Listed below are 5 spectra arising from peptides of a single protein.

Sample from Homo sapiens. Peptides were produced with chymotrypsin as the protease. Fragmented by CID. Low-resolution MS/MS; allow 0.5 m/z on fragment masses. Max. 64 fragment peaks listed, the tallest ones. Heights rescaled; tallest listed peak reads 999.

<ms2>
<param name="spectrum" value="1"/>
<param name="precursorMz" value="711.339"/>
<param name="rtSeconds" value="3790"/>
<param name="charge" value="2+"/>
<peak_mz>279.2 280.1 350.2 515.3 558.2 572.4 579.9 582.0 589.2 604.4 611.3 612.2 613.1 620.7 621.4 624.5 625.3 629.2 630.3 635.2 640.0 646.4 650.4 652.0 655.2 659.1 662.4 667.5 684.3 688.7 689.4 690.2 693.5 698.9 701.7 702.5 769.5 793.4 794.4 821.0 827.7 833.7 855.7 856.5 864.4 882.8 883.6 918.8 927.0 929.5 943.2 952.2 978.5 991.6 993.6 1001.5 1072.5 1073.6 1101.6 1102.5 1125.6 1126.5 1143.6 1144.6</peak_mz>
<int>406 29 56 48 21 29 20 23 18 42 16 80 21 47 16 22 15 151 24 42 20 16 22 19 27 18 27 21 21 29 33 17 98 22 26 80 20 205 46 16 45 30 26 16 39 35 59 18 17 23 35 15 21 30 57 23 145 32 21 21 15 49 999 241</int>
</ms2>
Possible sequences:
- DVNDNAPKFAAPY (confidence 99%)
Labelled peaks:
279.2 → y2
350.2 → y3
558.2 → b5
604.4 → y11(2+)
612.2 → b6-NH3
613.1 → b6-NH3 13C
629.2 → b6
630.3 → b6 13C
702.5 → p-H2O(2+)
793.4 → y7
794.4 → y7 13C
864.4 → y8
978.5 → y9
1001.5 → b9
1072.5 → b10
1073.6 → b10 13C
1125.6 → b11-H2O
1126.5 → b11-NH3
1143.6 → b11
1144.6 → b11 13C

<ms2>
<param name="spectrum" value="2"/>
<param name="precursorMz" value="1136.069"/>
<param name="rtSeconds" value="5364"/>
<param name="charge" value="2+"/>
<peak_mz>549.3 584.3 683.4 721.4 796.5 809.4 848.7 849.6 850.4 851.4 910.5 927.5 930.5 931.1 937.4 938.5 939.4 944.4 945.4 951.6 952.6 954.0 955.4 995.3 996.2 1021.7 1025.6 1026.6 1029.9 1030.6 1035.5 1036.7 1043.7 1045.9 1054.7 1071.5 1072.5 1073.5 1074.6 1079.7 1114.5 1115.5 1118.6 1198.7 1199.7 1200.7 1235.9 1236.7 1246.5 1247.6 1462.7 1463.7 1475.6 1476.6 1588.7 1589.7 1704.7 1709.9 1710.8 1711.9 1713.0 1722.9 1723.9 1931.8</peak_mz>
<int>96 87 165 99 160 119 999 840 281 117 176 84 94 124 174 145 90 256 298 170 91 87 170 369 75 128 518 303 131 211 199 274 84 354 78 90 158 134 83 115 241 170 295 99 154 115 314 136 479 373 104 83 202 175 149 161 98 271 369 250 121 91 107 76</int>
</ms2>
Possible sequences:
- IVKVQDINDNPPEFLHETY (confidence 99%)
Labelled peaks:
549.3 → y4
683.4 → b6
796.5 → b7
809.4 → y6
910.5 → b8
930.5 → b16(2+)
995.3 → b17(2+)
1025.6 → b9
1026.6 → b9 13C
1029.9 → y17(2+)
1035.5 → y8
1045.9 → b18(2+)
1079.7 → y18(2+)
1114.5 → y9-H2O
1115.5 → y9-H2O 13C
1236.7 → b11
1246.5 → y10
1247.6 → y10 13C
1462.7 → b13
1463.7 → b13 13C
1475.6 → y12
1476.6 → y12 13C
1588.7 → y13
1589.7 → y13 13C
1722.9 → b15
1723.9 → b15 13C

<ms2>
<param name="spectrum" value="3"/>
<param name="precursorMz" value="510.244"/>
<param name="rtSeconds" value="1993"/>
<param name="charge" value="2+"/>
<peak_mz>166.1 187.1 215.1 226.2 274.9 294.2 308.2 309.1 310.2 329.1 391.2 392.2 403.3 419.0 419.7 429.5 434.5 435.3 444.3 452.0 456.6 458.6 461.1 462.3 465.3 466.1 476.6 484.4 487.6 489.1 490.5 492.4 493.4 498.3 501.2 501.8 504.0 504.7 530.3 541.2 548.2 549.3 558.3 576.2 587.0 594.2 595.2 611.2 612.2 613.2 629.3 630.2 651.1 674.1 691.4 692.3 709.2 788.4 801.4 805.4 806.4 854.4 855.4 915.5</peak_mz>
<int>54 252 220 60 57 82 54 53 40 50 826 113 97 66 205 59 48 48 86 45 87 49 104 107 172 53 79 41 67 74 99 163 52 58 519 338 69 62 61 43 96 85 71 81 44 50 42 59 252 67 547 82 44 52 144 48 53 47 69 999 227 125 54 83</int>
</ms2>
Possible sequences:
- DVNDNAPKF (confidence 99%)
Labelled peaks:
166.1 → y1
187.1 → a2
215.1 → b2
294.2 → y2
329.1 → b3
391.2 → y3
392.2 → y3 13C
403.3 → y7(2+)
462.3 → y4
501.2 → p-H2O(2+)
541.2 → b5-NH3
558.3 → b5
576.2 → y5
611.2 → b6-H2O
612.2 → b6-NH3
613.2 → b6-NH3 13C
629.3 → b6
630.2 → b6 13C
691.4 → y6
692.3 → y6 13C
709.2 → b7-NH3
788.4 → y7-NH3
805.4 → y7
806.4 → y7 13C
854.4 → b8
855.4 → b8 13C

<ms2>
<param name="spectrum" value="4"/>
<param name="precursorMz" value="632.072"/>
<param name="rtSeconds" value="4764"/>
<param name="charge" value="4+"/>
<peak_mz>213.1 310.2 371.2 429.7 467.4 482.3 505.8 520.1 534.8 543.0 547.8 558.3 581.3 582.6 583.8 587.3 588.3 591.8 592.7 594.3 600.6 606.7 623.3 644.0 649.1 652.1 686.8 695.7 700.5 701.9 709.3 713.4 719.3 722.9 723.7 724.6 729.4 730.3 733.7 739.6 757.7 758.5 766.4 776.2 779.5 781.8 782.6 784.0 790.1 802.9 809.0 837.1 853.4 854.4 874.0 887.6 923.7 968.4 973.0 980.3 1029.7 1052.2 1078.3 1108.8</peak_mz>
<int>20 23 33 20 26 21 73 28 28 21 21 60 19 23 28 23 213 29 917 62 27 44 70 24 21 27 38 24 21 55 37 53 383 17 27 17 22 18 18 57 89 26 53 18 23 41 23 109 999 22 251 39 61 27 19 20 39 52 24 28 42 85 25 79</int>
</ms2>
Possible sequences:
- TGPDPVLVGRLHSDIDSGDGNIKY (confidence 99%)
Labelled peaks:
310.2 → y2
371.2 → b4
594.3 → y5
709.3 → y6
719.3 → y20(3+)
757.7 → y21(3+)
766.4 → y7
784.0 → y22-H2O(3+)
790.1 → y22(3+)
809.0 → y23(3+)
853.4 → y8
854.4 → y8 13C
923.7 → y17(2+)
968.4 → y9
1029.7 → y19(2+)
1052.2 → b21(2+)
1078.3 → y20(2+)
1108.8 → b22(2+)

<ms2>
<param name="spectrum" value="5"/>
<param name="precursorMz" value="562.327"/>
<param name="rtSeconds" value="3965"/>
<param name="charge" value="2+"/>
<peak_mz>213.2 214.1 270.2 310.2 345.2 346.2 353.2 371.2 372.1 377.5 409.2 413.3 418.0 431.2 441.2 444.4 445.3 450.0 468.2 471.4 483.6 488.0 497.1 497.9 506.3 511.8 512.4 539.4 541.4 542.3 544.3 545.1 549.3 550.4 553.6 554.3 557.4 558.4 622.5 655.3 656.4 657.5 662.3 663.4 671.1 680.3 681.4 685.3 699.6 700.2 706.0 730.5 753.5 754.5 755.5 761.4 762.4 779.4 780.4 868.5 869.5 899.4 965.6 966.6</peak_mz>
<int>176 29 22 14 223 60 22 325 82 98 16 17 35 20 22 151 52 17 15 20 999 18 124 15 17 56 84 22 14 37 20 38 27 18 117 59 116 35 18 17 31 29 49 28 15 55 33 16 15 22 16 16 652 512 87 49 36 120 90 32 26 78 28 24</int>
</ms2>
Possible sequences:
- TGPDPVLVGRL (confidence 99%)
Labelled peaks:
270.2 → y2-H2O
345.2 → y3
353.2 → b4-H2O
371.2 → b4
372.1 → b4 13C
377.5 → y7(2+)
444.4 → y4
445.3 → y4 13C
468.2 → b5
483.6 → y9(2+)
497.1 → b10(2+)
511.8 → y10(2+)
549.3 → b6-H2O
553.6 → p-H2O(2+)
557.4 → y5
558.4 → y5 13C
656.4 → y6
662.3 → b7-H2O
663.4 → b7-H2O 13C
680.3 → b7
753.5 → y7
761.4 → b8-H2O
779.4 → b8
868.5 → y8
965.6 → y9

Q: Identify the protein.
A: Cadherin-11 (CDH11, P55287).

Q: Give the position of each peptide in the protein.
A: TGPDPVLVGRL (67-77), TGPDPVLVGRLHSDIDSGDGNIKY (67-90), IVKVQDINDNPPEFLHETY (146-164), DVNDNAPKF (480-488), DVNDNAPKFAAPY (480-492).

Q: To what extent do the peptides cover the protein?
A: Residues covered: 56; residues in the protein: 796; coverage: 7%.